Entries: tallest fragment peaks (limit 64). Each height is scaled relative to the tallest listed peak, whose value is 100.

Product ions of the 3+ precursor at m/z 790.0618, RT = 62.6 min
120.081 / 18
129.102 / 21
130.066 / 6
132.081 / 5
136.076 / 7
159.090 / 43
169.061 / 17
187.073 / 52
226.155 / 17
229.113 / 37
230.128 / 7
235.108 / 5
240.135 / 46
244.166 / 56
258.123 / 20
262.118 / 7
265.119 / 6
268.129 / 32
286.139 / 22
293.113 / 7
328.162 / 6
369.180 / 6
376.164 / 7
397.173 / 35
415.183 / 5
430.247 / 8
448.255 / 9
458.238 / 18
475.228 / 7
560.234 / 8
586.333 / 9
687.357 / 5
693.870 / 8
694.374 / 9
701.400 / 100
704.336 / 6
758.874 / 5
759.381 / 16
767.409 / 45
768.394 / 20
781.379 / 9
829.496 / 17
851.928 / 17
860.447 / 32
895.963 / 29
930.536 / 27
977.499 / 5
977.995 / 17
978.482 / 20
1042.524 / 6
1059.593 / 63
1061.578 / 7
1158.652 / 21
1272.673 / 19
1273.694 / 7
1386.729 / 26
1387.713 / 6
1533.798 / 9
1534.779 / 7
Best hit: EGVEYAWFNNVETKPGVGFPK (99%)
Mods: none | Calculated mass: 2367.1535 Da | Explained intensity: 77% | Cleavages seen: 14 of 20 | From protein: NarH, respiratory nitrate reductase, beta subunit (narH, Q577B3) | Protein positions: 34-54 | Species: Brucella abortus | Order not shown by the fragments: E1-G2, P15-V17, G18-F19, P20-K21
Marked peaks:
120.081 / 18 (imm(F))
129.102 / 21 (y1-H2O)
130.066 / 6 (none)
132.081 / 5 (none)
136.076 / 7 (imm(Y))
159.090 / 43 (imm(W))
169.061 / 17 (b2-H2O)
187.073 / 52 (b2)
226.155 / 17 (y2-H2O)
229.113 / 37 (none)
230.128 / 7 (internal AW-CO)
235.108 / 5 (internal YA)
240.135 / 46 (none)
244.166 / 56 (y2)
258.123 / 20 (internal AW)
262.118 / 7 (internal FN)
265.119 / 6 (internal EY-CO)
268.129 / 32 (b3-H2O)
286.139 / 22 (b3)
293.113 / 7 (internal EY)
328.162 / 6 (internal NNV)
369.180 / 6 (none)
376.164 / 7 (internal FNN)
397.173 / 35 (b4-H2O)
415.183 / 5 (b4)
430.247 / 8 (y4-H2O)
448.255 / 9 (y4)
458.238 / 18 (internal PGVGF)
475.228 / 7 (internal FNNV)
560.234 / 8 (b5-H2O)
586.333 / 9 (none)
687.357 / 5 (none)
693.870 / 8 (y13^2+)
694.374 / 9 (y13^2+ iso1)
701.400 / 100 (y7)
704.336 / 6 (none)
758.874 / 5 (none)
759.381 / 16 (none)
767.409 / 45 (y14^2+)
768.394 / 20 (none)
781.379 / 9 (none)
829.496 / 17 (y8)
851.928 / 17 (y15-NH3^2+)
860.447 / 32 (y15^2+)
895.963 / 29 (y16^2+)
930.536 / 27 (y9)
977.499 / 5 (y17^2+)
977.995 / 17 (none)
978.482 / 20 (none)
1042.524 / 6 (none)
1059.593 / 63 (y10)
1061.578 / 7 (none)
1158.652 / 21 (y11)
1272.673 / 19 (none)
1273.694 / 7 (none)
1386.729 / 26 (y13)
1387.713 / 6 (none)
1533.798 / 9 (y14)
1534.779 / 7 (none)

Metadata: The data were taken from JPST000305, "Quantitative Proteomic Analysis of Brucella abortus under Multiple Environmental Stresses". The biological source of the sample is Brucella abortus. Conditions of this sample: strain: 104-M; material: cells. Proteolysis was carried out with trypsin. Spectrometer: Q Exactive.